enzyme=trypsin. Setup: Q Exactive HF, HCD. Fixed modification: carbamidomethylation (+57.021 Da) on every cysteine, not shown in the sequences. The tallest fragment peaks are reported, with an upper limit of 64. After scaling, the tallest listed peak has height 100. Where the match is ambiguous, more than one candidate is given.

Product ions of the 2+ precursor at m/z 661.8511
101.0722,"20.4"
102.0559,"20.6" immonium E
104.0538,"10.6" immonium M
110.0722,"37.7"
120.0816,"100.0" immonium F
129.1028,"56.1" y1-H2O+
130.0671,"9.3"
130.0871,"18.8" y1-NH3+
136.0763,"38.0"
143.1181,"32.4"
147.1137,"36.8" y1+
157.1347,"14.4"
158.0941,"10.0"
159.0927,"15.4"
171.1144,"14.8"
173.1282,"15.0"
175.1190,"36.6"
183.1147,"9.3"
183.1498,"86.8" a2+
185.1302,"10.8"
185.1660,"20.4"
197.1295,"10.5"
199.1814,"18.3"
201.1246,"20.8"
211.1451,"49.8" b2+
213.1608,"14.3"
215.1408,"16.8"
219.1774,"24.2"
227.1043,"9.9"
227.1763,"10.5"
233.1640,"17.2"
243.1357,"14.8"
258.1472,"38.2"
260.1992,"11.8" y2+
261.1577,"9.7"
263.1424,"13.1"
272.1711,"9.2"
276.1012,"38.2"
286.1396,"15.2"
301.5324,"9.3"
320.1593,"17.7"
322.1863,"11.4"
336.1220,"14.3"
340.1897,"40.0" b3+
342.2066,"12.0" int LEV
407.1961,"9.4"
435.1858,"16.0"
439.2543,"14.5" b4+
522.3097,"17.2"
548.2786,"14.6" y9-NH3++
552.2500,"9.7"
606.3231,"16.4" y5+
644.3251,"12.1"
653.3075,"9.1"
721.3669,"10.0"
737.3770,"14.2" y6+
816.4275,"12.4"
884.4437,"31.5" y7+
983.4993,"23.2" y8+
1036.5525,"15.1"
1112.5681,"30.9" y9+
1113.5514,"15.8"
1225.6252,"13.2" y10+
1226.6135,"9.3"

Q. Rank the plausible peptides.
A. PLEVFMCSVLK (firm)

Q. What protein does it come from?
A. Small COPII coat GTPase SAR1B (SAR1B, Q9Y6B6), residues 172 to 182.

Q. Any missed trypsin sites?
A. None were missed.

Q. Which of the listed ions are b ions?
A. b2, b3 and b4.